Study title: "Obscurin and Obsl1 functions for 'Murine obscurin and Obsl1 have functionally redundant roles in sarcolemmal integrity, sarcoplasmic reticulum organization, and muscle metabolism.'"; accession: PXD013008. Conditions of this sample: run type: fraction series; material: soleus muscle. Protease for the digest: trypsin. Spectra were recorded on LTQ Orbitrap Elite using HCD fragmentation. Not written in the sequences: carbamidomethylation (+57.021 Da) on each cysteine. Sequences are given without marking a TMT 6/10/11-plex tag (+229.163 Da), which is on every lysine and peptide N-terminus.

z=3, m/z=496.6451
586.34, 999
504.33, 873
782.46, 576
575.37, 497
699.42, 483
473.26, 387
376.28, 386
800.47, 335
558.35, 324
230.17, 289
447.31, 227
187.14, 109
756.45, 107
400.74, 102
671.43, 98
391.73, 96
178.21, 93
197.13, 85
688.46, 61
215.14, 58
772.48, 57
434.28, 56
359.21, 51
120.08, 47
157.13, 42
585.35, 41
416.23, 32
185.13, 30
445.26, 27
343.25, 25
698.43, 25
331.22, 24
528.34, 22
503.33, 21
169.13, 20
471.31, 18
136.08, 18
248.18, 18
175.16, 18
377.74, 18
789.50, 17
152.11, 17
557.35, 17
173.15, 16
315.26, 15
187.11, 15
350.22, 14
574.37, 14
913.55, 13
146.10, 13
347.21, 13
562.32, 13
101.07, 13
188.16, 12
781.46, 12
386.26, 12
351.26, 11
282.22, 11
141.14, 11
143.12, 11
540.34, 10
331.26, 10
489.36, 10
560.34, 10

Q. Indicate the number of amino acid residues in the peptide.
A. 11 residues long.

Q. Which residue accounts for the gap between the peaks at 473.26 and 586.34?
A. The step is 113.08; leucine or isoleucine (L/I) has residue mass 113.08 and matches it.

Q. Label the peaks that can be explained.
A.
ion	m/z
y_1 +K	376.28
y_2 +A	447.31
y_3 +G	504.33
y_4 +A	575.37
y_5 +L	688.46
y_6 +T	789.50
b_1 +E	359.21
b_2 +G	416.23
b_3 +G	473.26
b_4 +L	586.34
b_5 +L	699.42
b_6 +T	800.47
b_7 +L	913.55
y_4-NH3	558.35
y_5-NH3	671.43
y_6-NH3	772.48
y_9-NH3^2	528.34
b_6-H2O	782.46
a_1	331.22
a_3	445.26
internal LA-CO	157.13
internal LA	185.13
internal LT-CO	187.14
internal LT-H2O	197.13
internal LT	215.14
tag ion	230.17

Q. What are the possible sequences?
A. EGGLLTLAGAK, 99%

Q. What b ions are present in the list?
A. b1, b2, b3, b4, b5, b6 and b7.